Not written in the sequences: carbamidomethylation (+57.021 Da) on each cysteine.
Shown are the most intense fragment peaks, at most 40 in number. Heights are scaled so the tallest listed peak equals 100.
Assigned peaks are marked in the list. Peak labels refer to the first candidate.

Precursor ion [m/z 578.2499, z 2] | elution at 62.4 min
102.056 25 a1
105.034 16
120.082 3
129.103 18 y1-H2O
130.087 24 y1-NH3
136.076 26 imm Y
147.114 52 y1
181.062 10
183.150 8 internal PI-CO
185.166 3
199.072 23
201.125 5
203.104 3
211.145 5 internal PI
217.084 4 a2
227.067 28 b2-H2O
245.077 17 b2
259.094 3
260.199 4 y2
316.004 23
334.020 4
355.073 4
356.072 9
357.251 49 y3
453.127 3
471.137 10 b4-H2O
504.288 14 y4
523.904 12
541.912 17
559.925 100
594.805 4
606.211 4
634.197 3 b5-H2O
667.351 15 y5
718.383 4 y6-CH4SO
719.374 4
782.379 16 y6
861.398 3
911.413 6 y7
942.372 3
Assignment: EDEDYM(ox)PIK
Estimated confidence: 0.99
Formula: C49H74N10O20S
Bond coverage: 7 of 8
Source protein: Peptidyl-prolyl cis-trans isomerase-like 4 (PPIL4, Q8WUA2)
Location: 397-405
Measured neutral mass: 1154.485 Da
Order not fixed by the main ion series: E1-D2

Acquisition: Organism(s): Homo sapiens. Sample details: material: colorectal tissue, microdissected cells (FFPE); clinical group: adenoma. Digest: trypsin. Fragmentation used: HCD.